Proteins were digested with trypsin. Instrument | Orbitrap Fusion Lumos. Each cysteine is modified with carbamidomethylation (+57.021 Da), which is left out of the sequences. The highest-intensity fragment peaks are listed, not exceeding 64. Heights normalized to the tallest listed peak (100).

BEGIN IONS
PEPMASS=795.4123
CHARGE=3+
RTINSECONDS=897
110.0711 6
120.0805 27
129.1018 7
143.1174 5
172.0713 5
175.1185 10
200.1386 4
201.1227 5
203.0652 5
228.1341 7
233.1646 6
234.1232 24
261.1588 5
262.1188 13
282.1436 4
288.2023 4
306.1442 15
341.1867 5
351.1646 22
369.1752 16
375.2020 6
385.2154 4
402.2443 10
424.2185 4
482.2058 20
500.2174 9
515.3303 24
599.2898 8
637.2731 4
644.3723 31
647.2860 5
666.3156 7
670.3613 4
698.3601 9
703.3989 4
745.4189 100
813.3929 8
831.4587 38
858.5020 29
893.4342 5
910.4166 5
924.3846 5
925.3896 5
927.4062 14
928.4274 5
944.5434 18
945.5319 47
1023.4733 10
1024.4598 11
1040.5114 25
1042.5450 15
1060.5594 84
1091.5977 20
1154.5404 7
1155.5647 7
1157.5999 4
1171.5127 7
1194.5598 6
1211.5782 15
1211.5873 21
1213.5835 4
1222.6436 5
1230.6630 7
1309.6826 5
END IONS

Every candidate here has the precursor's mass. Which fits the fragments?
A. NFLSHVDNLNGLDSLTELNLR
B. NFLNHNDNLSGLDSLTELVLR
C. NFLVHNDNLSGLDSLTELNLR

NFLSHVDNLNGLDSLTELNLR (A). The b and y ion matches total 17 for A, 4 for B and 14 for C.

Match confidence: 99%
Peak annotations:
y6 745.4189
y9 1060.5594
y8 945.5319
y5 644.3723
y7 858.5020
immonium F 120.0805
b9 1040.5114
y4 515.3303
a2 234.1232
y9-H2O 1042.5450
b11 1211.5782
b2 262.1188
y1 175.1185
y3 402.2443
b6 698.3601
b5 599.2898
b7 813.3929
y11 1230.6630
int NL 228.1341
b11-NH3 1194.5598
int FL-CO 233.1646
b3 375.2020
immonium H 110.0711
int DS 203.0652
int LS 201.1227
int NG 172.0713
int FL 261.1588
a6 670.3613
int NL-CO 200.1386
y3-NH3 385.2154
y2 288.2023